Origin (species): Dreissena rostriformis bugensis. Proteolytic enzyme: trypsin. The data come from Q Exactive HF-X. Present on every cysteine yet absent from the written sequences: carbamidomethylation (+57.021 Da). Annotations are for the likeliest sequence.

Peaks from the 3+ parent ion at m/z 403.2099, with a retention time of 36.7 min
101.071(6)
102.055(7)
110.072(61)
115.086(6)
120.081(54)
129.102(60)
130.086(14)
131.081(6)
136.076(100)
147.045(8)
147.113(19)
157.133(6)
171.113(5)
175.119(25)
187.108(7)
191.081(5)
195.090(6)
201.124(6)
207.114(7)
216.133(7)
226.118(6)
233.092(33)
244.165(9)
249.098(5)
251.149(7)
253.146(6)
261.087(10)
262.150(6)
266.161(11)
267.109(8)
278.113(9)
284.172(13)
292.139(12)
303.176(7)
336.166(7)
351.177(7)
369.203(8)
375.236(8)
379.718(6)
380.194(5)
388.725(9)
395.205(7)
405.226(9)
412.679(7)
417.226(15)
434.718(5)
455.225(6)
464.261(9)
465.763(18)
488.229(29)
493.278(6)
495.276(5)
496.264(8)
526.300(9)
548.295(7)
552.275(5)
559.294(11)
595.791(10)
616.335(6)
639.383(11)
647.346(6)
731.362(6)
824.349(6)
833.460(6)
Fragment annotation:
147.11 → y1
284.17 → y2
207.11 → y3(2+)
526.30 → y4
639.38 → y5
388.73 → y6(2+)
833.46 → y7
465.76 → y8(2+)
278.11 → b2
129.10 → y1-H2O
130.09 → y1-NH3
266.16 → y2-H2O
395.21 → y3-H2O
379.72 → y6-H2O(2+)
261.09 → b2-NH3
292.14 → internal-PGH
380.19 → internal-IEH
405.23 → internal-PGHL
493.28 → internal-HLIE
102.06 → E immonium
110.07 → H immonium
136.08 → Y immonium
Sequence: YNPGHLIEHK
How sure: near certain, 99%
Modifications: none
Chemical formula: C55H82N16O15
Calculated monoisotopic mass: 1206.6146 Da
Mass error: -5.5 ppm
Share of listed intensity explained: 50%
Backbone bonds with an ion: 8 of 9
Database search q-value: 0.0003
Neutral mass: 1206.608 Da
Order taken from the database: Y1-N2